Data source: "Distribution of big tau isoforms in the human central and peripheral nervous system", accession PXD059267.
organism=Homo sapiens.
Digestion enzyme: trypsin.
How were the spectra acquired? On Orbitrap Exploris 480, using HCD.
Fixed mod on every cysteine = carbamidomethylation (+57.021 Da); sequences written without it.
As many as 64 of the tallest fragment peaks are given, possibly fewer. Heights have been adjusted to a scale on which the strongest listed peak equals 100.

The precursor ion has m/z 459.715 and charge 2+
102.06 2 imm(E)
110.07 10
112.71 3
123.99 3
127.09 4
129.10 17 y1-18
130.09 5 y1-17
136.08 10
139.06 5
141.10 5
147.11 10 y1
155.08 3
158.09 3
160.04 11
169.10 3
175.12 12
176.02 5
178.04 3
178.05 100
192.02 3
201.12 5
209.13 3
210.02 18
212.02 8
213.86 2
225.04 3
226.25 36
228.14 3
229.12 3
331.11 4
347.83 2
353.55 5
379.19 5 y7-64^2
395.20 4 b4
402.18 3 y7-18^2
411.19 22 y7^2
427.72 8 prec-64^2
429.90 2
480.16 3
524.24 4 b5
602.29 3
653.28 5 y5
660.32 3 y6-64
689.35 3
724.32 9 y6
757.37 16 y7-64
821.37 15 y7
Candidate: PPAEEM[+15.9949]TK
Certainty: 99%
Formula: C38H63N9O15S
Calculated monoisotopic mass: 917.4164 Da
Explained intensity: 31%
Bond coverage: 6 of 7
Order not fixed by the main ion series: M6-T7